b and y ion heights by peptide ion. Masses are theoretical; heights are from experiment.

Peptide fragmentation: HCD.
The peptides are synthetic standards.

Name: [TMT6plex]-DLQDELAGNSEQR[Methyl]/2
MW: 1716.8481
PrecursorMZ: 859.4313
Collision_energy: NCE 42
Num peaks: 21
189.1346 48 y1
317.1932 43 y2
345.1971 100 b1
446.2358 3 y3
458.2812 19 b2
533.2678 3 y4
586.3398 13 b3
647.3107 2 y5
701.3668 32 b4
704.3322 4 y6
775.3693 4 y7
830.4093 25 b5
888.4534 5 y8
943.4934 9 b6
1014.5305 4 b7
1017.4960 8 y9
1071.5520 3 b8
1132.5229 3 y10
1185.5948 2 b9
1260.5815 2 y11
1373.6655 4 y12

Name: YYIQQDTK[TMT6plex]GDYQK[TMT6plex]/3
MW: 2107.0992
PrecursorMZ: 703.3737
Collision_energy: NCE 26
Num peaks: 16
327.1339 74 b2
376.2757 27 y1
440.2180 15 b3
504.3343 19 y2
568.2766 8 b4
598.8556 9 y6^2
635.3375 11 b8^2
649.3795 48 y7^2
667.3976 22 y3
696.3351 7 b5
706.8929 62 y8^2
721.3617 14 b10^2
770.9222 86 y9^2
834.9515 100 y10^2
839.4460 33 y5
891.4935 58 y11^2

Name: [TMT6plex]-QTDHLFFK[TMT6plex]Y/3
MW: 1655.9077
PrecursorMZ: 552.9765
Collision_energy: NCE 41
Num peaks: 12
120.0811 7 immonium F
356.1848 32 b4^2
358.2288 7 b1
412.7268 3 b5^2
459.2765 5 b2
539.3391 18 y2
574.3034 100 b3
686.4075 22 y3
711.3623 25 b4
824.4464 2 b5
833.4759 26 y4
946.5599 4 y5

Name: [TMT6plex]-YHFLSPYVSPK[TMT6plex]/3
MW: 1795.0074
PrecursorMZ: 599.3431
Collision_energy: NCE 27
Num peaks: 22
237.1679 19 y2^2
280.6839 10 y3^2
339.1841 19 b3^2
376.2757 24 y1
395.7261 10 b4^2
439.2421 48 b5^2
460.2762 57 y6^2
473.3285 95 y2
487.7685 14 b6^2
503.7922 14 y7^2
530.2924 14 b2
560.3605 100 y3
569.3002 62 b7^2
618.8344 29 b8^2
659.4290 48 y4
662.3504 24 b9^2
677.3608 14 b3
790.4449 33 b4
822.4922 14 y5
877.4769 57 b5
919.5450 24 y6
1006.5771 10 y7

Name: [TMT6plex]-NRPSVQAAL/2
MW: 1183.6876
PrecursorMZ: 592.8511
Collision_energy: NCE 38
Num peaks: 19
132.1019 18 y1
203.1390 21 y2
274.1761 2 y3
342.7032 8 b4^2
344.2131 5 b1
392.2374 10 b5^2
402.2347 3 y4
456.2667 100 b6^2
491.7852 85 b7^2
500.3142 11 b2
501.3031 5 y5
527.3038 68 b8^2
684.3990 1 b4
685.3879 4 y7
783.4675 7 b5
841.4890 3 y8
911.5260 9 b6
982.5632 8 b7
1053.6002 3 b8

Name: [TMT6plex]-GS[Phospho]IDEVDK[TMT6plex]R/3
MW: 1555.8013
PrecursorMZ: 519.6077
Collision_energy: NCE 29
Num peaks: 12
175.1190 5 y1
266.6920 100 y2^2
324.2055 4 y3^2
373.7397 15 y4^2
438.2610 52 y5^2
454.1900 3 b2
495.7745 4 y6^2
552.3165 12 y7^2
682.3010 9 b4
691.8521 4 b8^2
811.3436 3 b5
1025.4390 9 b7

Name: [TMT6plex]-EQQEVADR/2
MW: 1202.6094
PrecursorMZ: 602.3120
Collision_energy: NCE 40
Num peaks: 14
175.1190 100 y1
290.1459 5 y2
359.2128 25 b1
361.1830 7 y3
460.2514 20 y4
487.2714 23 b2
589.2940 6 y5
615.3300 27 b3
717.3526 9 y6
744.3726 63 b4
843.4410 20 b5
845.4112 18 y7
914.4781 10 b6
1029.5050 29 b7

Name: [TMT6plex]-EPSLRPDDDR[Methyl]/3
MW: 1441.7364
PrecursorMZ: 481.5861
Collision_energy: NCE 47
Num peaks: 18
189.1346 93 y1
304.1616 100 y2
316.1377 4 y5^2
359.2128 72 b1
394.1883 1 y6^2
406.7450 4 b5^2
419.1885 29 y3
450.7303 2 y7^2
455.2714 3 b6^2
456.2656 14 b2
494.2463 2 y8^2
512.7849 7 b7^2
534.2155 11 y4
542.7727 11 y9^2
543.2976 43 b3
570.2983 5 b8^2
631.2682 39 y5
656.3817 5 b4

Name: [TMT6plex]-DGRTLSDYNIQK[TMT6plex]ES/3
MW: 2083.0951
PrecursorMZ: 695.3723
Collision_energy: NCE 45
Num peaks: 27
106.0499 2 y1
279.6635 16 b3^2
330.1873 8 b4^2
345.1971 25 b1
386.7294 2 b5^2
402.2186 6 b2
430.2454 7 b6^2
487.7589 100 b7^2
555.8033 2 y7^2
558.3197 8 b3
569.2905 11 b8^2
592.3503 25 y3
613.3167 2 y8^2
626.3120 37 b9^2
659.3674 2 b4
682.8540 5 b10^2
720.4089 18 y4
746.8833 5 b11^2
833.4930 8 y5
870.4599 3 y13^2
947.5359 4 y6
974.5104 17 b7
1110.5992 4 y7
1137.5737 2 b8
1251.6167 9 b9
1364.7008 2 b10
1492.7593 2 b11